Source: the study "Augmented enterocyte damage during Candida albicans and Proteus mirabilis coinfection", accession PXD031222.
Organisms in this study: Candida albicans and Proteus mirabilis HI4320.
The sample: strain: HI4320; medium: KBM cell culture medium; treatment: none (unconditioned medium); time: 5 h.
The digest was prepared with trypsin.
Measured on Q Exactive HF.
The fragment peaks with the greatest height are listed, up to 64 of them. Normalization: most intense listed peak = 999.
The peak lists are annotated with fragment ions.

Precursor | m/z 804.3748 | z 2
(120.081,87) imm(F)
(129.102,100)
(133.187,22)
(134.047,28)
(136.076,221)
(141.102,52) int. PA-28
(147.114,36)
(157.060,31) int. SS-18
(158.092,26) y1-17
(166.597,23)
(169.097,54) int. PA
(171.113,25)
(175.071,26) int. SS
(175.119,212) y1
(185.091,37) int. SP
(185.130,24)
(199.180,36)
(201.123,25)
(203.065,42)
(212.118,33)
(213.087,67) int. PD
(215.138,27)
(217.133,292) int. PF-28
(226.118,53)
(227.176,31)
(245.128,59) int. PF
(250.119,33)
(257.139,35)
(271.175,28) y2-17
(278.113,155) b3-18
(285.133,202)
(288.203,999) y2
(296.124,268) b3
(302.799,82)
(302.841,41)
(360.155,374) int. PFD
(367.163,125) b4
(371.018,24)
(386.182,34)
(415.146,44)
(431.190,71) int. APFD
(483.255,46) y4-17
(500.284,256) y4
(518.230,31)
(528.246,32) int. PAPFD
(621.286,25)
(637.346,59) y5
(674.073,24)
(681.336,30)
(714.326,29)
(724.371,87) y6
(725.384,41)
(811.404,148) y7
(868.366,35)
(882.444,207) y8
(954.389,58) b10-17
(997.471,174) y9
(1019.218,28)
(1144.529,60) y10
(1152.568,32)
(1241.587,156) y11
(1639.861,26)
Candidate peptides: {"[-17.0265]-QSPAPFDASSHPDIR": "confident, 99%"}
Molecular formula: C70H102N20O24
Calculated mass: 1606.7376 Da
Cleavages seen: 11 of 14
Organism: Proteus mirabilis